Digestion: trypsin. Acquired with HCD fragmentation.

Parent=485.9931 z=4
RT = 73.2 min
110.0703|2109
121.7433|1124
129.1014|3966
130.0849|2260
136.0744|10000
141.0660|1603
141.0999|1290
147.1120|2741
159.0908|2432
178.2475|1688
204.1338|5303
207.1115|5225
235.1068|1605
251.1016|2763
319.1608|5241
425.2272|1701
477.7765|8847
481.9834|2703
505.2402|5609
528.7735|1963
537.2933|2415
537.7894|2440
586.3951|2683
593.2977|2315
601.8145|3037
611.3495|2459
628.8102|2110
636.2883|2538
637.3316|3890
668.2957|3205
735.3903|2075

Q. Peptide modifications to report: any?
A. Yes. Modification list: deamidation on N14.

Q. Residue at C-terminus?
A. That is lysine (K).

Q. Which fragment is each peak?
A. 147.11 (y1), 204.13 (y2), 319.16 (y3), 505.24 (y4), 668.30 (y5), 636.29 (y10 2+), 537.29 (b9 2+), 601.81 (b10 2+), 637.33 (b11 2+), 425.23 (b11 3+), 129.10 (y1-H2O), 130.08 (y1-NH3), 528.77 (b9-NH3 2+), 593.30 (b10-NH3 2+), 628.81 (b11-NH3 2+), 207.11 (internal AY-CO), 235.11 (internal AY), 110.07 (imm H), 136.07 (imm Y), 159.09 (imm W)

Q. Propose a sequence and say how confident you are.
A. KIDSIIHEHEAYWN(+0.98)GK [99%]

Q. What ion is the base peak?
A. m/z 136.0744 = imm Y; the immonium ion of tyrosine.

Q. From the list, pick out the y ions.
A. y1, y2, y3, y4, y5 and y10.

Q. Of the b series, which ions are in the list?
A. b9, b10 and b11.

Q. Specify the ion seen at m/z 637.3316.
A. Ion: b11 2+. m/z: 637.3316. Corresponds to the first 11 residues (KIDSIIHEHEA), charge 2+.